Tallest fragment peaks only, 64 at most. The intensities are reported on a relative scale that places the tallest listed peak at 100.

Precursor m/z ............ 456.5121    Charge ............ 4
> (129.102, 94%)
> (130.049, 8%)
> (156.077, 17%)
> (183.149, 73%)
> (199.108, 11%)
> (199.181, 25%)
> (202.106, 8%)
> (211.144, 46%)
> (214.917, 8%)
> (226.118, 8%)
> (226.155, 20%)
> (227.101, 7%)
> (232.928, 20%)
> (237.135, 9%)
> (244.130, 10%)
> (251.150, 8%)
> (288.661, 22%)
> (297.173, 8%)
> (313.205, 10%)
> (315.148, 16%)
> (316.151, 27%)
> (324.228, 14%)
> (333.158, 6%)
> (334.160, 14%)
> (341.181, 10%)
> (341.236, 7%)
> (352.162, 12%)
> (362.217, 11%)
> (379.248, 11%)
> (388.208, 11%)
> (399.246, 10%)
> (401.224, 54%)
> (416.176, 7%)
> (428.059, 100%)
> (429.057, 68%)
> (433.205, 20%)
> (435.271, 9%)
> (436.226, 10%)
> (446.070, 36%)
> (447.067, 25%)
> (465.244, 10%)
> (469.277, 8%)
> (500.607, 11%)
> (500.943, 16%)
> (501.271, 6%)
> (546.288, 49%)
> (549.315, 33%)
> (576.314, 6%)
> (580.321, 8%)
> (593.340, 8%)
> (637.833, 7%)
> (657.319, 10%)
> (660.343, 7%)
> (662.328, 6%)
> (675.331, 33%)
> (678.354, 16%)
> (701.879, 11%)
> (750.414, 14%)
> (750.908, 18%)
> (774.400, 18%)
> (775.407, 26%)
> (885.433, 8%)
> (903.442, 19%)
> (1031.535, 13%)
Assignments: 130.049 -> y1-H2O, 183.149 -> a2, 211.144 -> b2, 324.228 -> b3, 341.181 -> int(PKD), 416.176 -> y3-NH3, 433.205 -> y3, 469.277 -> int(PKDK), 500.607 -> y12^3+, 500.943 -> y12^3+ M+1, 501.271 -> int(DKKE), 546.288 -> y4, 580.321 -> y9^2+, 637.833 -> y10^2+, 657.319 -> y5-H2O, 675.331 -> y5, 701.879 -> y11^2+, 750.414 -> y12^2+, 774.400 -> y6, 885.433 -> y7-H2O, 903.442 -> y7, 1031.535 -> y8
Candidate sequences:
1. PILPKDKKEVEIREE (very high, 99%)
Modified residues: none
Elemental formula: C81H139N21O26
Monoisotopic mass: 1822.0200 Da
Explained intensity: 33%
Backbone bonds with an ion: 11 of 14
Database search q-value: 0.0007
Residues whose order the peaks leave open: P1-I2, R13-E15

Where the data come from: The sample material stems from Homo sapiens. Conditions of this sample: material: urine; method: CE-MS/MS, Orbitrap Velos, positive mode, HCD. The peptides were analyzed without enzymatic digestion.